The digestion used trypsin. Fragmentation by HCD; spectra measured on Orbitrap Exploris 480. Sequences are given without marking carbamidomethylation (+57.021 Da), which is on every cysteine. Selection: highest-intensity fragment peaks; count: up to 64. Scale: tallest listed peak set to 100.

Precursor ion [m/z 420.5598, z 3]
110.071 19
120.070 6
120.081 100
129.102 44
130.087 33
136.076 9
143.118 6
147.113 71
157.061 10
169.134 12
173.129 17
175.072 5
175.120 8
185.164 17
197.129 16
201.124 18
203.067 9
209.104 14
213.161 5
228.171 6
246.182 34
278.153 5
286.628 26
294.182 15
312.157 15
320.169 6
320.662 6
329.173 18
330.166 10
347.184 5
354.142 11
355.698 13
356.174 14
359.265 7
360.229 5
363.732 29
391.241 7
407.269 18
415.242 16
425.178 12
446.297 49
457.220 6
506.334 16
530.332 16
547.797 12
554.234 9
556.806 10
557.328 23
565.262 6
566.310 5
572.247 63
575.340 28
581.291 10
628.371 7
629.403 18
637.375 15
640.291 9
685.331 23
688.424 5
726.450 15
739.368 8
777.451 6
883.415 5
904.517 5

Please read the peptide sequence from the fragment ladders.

The 3+ precursor ion, m/z 420.5598, has neutral mass 1258.658 Da.

Here is the y series, read from the C-terminus and starting from water plus a proton (19.018):
y1 147.113: +128.095 = K
y2 246.182: +99.069 = V
y3 359.265: +113.083 = L/I
y4 446.297: +87.032 = S
y5 575.340: +129.043 = E
y6 688.424: +113.084 = L/I
Gap between the last y ion and the whole peptide (MH+): 571.24 = a stretch that the mass alone does not identify

Reading the b ions from the N-terminus, with a proton (1.007) as the start:
b ion 356.174: +355.167 = a stretch that the mass alone does not identify
b ion 457.220: +101.046 = T
b ion 572.247: +115.027 = a mass that would fit D
b ion 685.331: +113.084 = L/I

These steps get as far as [355.167 Da]T[115.027 Da]LESLVK, leaving the gaps open. L = Leu or Ile.

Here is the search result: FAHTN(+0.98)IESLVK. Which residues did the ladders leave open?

355.167 = FAH (calculated 355.164)
115.027 = N(+0.98) (calculated 115.027)
The peptide's calculated mass is 1258.656 Da.

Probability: 0.99
Assigned peaks:
  110.071 H immonium
  120.081 F immonium
  129.102 y1-H2O
  130.087 y1-NH3
  147.113 y1
  173.129 internal SL-CO
  185.164 internal LV-CO
  201.124 internal SL
  209.104 internal AH
  213.161 internal LV
  228.171 y2-H2O
  246.182 y2
  286.628 b5 2+
  312.157 internal TN(+0.98)I-H2O
  330.166 internal TN(+0.98)I
  354.142 internal HTN(+0.98)
  356.174 b3
  359.265 y3
  425.178 internal AHTN(+0.98)
  446.297 y4
  457.220 b4
  547.797 y10-H2O 2+
  554.234 b5-H2O
  556.806 y10 2+
  557.328 y5-H2O
  572.247 b5
  575.340 y5
  685.331 b6
  688.424 y6